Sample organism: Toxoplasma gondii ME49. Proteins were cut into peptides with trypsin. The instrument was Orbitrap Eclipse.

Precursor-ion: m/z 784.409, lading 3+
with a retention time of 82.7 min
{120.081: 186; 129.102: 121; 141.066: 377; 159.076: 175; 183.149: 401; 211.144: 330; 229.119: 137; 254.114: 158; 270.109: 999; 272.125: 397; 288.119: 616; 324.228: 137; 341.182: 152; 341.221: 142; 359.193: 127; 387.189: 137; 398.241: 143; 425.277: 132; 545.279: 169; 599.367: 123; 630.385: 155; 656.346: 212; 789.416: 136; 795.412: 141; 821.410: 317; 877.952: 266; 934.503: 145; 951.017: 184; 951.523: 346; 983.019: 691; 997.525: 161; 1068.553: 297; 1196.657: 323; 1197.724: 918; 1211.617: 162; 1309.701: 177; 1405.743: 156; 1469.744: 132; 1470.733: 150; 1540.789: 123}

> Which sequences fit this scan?
GTEVPLLTAC(+57.02)IQATTHIM(+15.99)GPPK [confident, 99%]

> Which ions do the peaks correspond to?
341.221 = y3, 398.241 = y4, 545.279 = y5, 795.412 = y7, 997.525 = y9, 1068.553 = y10, 1309.701 = y12, 1469.744 = y13, 1540.789 = y14, 821.410 = y15^2+, 877.952 = y16^2+, 934.503 = y17^2+, 983.019 = y18^2+, 159.076 = b2, 288.119 = b3, 387.189 = b4, 129.102 = y1-H2O, 789.416 = y15-CH4SO^2+, 951.017 = y18-CH4SO^2+, 141.066 = b2-H2O, 270.109 = b3-H2O, 359.193 = a4, 183.149 = internal PL-CO, 211.144 = internal PL, 229.119 = internal EV, 324.228 = internal PLL, 425.277 = internal PLLT, 656.346 = internal PLLTAC(+57.02), 951.523 = y18-CH4SO^2+ isotope

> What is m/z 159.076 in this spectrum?
m/z 159.076: b2, the first 2 residues (GT), charge 1+.

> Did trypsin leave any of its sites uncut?
Missed cleavages: none.

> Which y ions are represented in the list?
y3, y4, y5, y7, y9, y10, y12, y13, y14, y15, y16, y17 and y18.